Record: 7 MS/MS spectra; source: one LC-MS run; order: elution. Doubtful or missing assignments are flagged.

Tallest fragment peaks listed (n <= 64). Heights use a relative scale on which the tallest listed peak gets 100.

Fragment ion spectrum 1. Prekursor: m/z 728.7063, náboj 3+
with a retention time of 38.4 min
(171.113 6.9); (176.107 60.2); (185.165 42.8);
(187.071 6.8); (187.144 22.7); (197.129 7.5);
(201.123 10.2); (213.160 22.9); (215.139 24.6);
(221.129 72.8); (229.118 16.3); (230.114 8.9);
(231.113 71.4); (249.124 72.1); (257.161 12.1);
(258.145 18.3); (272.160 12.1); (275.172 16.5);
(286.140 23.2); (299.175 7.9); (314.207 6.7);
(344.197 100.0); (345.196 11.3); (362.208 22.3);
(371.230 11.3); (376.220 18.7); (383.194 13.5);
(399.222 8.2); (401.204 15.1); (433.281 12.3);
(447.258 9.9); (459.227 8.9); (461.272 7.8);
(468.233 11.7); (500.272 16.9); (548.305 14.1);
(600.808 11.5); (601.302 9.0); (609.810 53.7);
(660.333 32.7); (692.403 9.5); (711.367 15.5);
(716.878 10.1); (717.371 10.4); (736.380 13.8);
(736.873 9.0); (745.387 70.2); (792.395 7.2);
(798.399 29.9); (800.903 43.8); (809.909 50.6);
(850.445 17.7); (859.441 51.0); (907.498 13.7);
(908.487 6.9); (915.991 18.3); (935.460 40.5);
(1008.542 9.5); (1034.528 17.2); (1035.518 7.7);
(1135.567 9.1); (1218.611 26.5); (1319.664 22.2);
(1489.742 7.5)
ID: HHLTVVGATSGDTGSAAIYGLR with an M+1 precursor (confidence 0.55)
Explained peaks:
b6²⁺	344.197
y17²⁺	798.399
y9	907.498
y10	1008.542
y6	692.403
b8-H2O²⁺	399.222

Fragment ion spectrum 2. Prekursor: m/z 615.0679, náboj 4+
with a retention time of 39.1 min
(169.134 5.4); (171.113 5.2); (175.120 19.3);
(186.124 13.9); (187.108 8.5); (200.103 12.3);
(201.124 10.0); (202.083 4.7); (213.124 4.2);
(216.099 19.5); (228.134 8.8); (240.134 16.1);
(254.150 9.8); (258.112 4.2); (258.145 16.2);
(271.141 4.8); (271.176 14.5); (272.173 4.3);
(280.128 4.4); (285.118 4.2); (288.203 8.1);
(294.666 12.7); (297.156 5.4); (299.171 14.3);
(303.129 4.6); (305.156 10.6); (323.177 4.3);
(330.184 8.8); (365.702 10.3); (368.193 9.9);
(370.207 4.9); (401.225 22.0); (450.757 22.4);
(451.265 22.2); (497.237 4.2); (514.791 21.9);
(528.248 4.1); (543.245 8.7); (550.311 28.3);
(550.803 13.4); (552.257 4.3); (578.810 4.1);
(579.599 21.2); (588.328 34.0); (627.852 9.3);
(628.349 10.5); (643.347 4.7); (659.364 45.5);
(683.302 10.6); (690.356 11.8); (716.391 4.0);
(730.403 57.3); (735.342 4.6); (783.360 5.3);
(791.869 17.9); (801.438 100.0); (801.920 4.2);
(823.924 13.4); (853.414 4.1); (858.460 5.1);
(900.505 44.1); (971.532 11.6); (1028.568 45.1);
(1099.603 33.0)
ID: [+57.0215]-GVTNSAEKQEASVAGAVAAAHYIR (confidence 0.40) or GVTNSAEK[+57.0215]QEASVAGAVAAAHYIR (confidence 0.20) or GVTNSAE[+57.0215]KQEASVAGAVAAAHYIR (confidence 0.05) or GVTNSAEKQE[+57.0215]ASVAGAVAAAHYIR (confidence 0.05)
The doubt is over which residue is modified.
Explained peaks (best match):
y7	801.438
y6	730.403
y5	659.364
y10	1028.568
y8	900.505
y4	588.328
y11	1099.603
y11²⁺	550.311
y8²⁺	450.757
y3	451.265
y7²⁺	401.225
y10²⁺	514.791
int TN	216.099
y1	175.120
int EK	258.145
int EK-H2O	240.134
y2-NH3	271.176
int VAGA	299.171
a2	186.124
y4²⁺	294.666
int AGA	200.103
y9	971.532
y6²⁺	365.702
int VT	201.124
int VAG	228.134
y5²⁺	330.184
int SV	187.108
y2	288.203
b3-H2O	297.156
int VA	171.113
int NS	202.083
y13²⁺	643.347
int TNS	303.129
b15-NH3²⁺	735.342
int TNS-H2O	285.118

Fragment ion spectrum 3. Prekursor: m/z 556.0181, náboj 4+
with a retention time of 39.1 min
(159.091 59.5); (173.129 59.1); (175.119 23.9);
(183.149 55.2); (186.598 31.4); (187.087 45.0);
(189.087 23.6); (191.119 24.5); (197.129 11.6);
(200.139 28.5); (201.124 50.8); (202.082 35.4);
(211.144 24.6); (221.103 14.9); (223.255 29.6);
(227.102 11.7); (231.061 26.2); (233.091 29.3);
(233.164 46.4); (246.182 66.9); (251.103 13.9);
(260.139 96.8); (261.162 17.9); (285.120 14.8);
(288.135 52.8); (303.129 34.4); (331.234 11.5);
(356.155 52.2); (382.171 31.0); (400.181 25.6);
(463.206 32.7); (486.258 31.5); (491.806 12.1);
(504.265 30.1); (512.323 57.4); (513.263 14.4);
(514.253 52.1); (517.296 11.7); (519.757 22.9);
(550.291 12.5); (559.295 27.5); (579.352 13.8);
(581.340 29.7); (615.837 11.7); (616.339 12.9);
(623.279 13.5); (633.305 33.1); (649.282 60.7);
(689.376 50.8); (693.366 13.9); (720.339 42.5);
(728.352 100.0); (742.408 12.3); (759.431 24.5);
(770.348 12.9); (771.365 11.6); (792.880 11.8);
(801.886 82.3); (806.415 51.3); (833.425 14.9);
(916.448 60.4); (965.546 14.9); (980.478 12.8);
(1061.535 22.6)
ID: YDDTNPEKEEEKYFTAIK with an M+1 precursor (confidence 0.80)
Explained peaks:
y13²⁺	806.415
a2	251.103
y11²⁺	693.366
y5	579.352
y6	742.408
y3	331.234

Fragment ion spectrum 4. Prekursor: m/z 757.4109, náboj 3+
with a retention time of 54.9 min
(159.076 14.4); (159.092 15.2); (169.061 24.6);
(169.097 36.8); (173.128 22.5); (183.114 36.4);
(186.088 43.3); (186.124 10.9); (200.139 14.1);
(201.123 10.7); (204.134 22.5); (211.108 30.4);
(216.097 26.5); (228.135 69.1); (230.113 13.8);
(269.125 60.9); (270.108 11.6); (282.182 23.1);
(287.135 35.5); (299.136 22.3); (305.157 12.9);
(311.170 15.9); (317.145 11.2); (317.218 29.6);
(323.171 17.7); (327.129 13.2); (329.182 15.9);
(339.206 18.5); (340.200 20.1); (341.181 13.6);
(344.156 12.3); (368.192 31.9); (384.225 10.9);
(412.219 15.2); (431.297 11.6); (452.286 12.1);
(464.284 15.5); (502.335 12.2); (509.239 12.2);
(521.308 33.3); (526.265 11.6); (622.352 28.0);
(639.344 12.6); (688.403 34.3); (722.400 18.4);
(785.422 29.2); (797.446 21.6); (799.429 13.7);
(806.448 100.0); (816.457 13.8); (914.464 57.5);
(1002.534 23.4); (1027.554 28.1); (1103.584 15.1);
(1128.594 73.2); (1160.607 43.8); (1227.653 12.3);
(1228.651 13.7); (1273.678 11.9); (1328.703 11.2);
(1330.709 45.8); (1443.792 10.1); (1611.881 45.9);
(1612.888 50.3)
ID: LNTGASIPAIGLGTWQGEAGKVK with an M+2 precursor (confidence 0.90)
Explained peaks:
y16²⁺	806.448
b2	228.135
y16 13C	1612.888
y16	1611.881
y13	1330.709
y11	1160.607
y7	688.403
b4-H2O	368.192
b2-NH3	211.108
int GAS	216.097
y9	1002.534
int IPA	282.182
y16-H2O²⁺	797.446
y14²⁺	722.400
b3	329.182
b3-H2O	311.170
imm W	159.092
y10	1103.584
a2	200.139
int TGA	230.113
y8	816.457
y8-NH3	799.429
b7-H2O	639.344
int NTGA	344.156
y5	502.335
int PAIGL	452.286
y12	1273.678
y4	431.297
b6-H2O	526.265
int TGAS	317.145
y14	1443.792

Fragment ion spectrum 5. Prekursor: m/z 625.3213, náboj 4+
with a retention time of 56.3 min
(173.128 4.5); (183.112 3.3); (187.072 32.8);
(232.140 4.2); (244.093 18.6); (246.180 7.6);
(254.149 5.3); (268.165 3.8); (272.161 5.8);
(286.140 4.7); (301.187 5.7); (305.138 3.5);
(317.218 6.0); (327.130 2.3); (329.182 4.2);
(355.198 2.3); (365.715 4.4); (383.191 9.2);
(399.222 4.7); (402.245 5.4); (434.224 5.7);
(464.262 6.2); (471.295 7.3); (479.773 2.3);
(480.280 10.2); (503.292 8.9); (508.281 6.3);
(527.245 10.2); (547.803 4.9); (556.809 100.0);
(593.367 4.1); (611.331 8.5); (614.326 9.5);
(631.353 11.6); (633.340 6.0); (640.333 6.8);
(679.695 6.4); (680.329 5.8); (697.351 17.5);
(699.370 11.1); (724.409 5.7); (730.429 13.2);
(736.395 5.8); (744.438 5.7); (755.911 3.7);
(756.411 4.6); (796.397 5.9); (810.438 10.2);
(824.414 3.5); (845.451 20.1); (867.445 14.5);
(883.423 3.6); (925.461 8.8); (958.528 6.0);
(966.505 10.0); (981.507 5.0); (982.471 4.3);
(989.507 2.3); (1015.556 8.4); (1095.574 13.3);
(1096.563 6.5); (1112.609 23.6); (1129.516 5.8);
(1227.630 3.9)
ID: DAGITVM[+57.0215]NEIGLDPGIDHLYAVK (confidence 0.25) or [+57.0215]-DAGITVMNEIGLDPGIDHLYAVK (confidence 0.15) or DAGITVMNE[+57.0215]IGLDPGIDHLYAVK (confidence 0.10)
The doubt is over which residue is modified.
Explained peaks (best match):
y10²⁺	556.809
b2	187.072
y10	1112.609
y7	845.451
b3	244.093
y10-NH3	1095.574
y6	730.429
y13²⁺	699.370
y4	480.280
y11²⁺	614.326
int GLDP	383.191
y9	1015.556
y2	246.180
y9²⁺	508.281
y3	317.218
y8	958.528
int GIT	272.161
int GIT-H2O	254.149
y10-H2O²⁺	547.803
int GLD	286.140
int IGLD	399.222
y14²⁺ 13C	756.411
y6²⁺	365.715
y5	593.367
y11	1227.630
int PGI	268.165
y14²⁺	755.911
y8²⁺	479.773

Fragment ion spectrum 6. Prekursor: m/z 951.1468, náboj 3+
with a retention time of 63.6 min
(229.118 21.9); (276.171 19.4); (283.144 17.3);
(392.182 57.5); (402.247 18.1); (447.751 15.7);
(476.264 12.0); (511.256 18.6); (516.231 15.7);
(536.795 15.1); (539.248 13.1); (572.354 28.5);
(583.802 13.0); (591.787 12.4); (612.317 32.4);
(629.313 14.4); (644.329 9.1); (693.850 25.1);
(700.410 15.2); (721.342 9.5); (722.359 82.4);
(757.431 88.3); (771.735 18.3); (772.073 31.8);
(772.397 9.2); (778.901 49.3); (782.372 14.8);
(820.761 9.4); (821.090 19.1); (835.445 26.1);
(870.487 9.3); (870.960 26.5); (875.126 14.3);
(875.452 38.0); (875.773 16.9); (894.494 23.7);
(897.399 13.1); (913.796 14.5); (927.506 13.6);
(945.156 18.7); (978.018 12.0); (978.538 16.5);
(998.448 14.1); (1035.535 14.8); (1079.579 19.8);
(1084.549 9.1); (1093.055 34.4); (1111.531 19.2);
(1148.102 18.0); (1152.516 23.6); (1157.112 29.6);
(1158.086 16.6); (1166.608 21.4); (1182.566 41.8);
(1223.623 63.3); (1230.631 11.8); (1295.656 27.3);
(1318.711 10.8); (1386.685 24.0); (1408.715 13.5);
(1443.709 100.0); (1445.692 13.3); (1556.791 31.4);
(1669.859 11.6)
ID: LDYFKDDTLALIGYGSQGHGQGLNLR (confidence 0.99)
Explained peaks:
y14	1443.709
y7	757.431
y14²⁺	722.359
y12	1223.623
b3	392.182
y15²⁺	778.901
b10	1182.566
y21²⁺	1093.055
y12²⁺	612.317
y15	1556.791
y22²⁺	1157.112
y5	572.354
b11	1295.656
y17²⁺	870.960
y16²⁺	835.445
y13²⁺	693.850
y13	1386.685
y8	894.494
b2	229.118
y11	1166.608
y10	1079.579
int FK	276.171
b9	1111.531
y23³⁺ 13C	821.090
parent-H2O³⁺	945.156
a4	511.256
y3	402.247
y22-H2O²⁺	1148.102
y8²⁺	447.751
y6	700.410
b6	782.372
y20²⁺	1035.535
b8	998.448
y18²⁺	927.506
b4	539.248
b7	897.399
y11²⁺	583.802
b10²⁺	591.787
y19²⁺	978.018
y9²⁺	476.264
y23²⁺	1230.631
y16	1669.859
y23³⁺	820.761
y21-NH3²⁺	1084.549

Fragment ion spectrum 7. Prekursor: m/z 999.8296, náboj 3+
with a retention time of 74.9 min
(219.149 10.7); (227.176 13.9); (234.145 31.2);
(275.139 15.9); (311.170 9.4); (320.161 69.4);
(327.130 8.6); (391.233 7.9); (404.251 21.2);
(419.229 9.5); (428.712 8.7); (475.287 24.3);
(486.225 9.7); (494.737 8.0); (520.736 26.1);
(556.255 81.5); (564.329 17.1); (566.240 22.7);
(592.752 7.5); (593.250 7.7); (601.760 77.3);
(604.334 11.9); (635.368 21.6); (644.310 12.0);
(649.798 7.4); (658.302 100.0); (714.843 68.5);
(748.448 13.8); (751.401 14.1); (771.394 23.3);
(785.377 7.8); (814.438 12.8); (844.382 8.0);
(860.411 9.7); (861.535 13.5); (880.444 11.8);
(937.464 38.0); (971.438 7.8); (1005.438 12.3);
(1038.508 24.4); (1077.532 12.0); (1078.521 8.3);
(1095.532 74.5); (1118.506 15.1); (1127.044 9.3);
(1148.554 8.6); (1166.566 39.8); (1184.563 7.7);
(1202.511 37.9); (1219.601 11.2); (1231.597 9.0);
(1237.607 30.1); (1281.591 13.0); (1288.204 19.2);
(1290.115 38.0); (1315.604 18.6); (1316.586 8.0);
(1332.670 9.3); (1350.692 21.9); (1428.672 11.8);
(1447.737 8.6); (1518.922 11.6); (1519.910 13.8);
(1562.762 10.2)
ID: TAFVPNDGC[+57.0215]LNFVDENDEVLLAGFGRK (confidence 0.90)
Explained peaks:
b3	320.161
y23²⁺	1290.115
y6	635.368
y5	564.329
y7	748.448
y8	861.535
y23-NH3²⁺	1281.591
y14	1562.762
b4	419.229
y20²⁺	1127.044
y13	1447.737
a4	391.233
y21²⁺	1184.563

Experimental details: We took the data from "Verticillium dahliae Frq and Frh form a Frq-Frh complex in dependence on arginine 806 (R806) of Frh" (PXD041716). Species: Verticillium dahliae JR2. The study tests whether the clock proteins Frq and Frh of the plant pathogenic fungus Verticillium dahliae form a complex, and whether this depends on arginine 806 of Frh. GFP pull-downs from strains expressing Frh-GFP or Frh(R806H)-GFP were compared with a wild-type control carrying free GFP, in three biological replicates. Experimental condition: strain: JR2; material: mycelium; medium: simulated xylem medium (liquid); time: 2 days. The digesting enzyme was trypsin. Acquired on Q Exactive HF with HCD.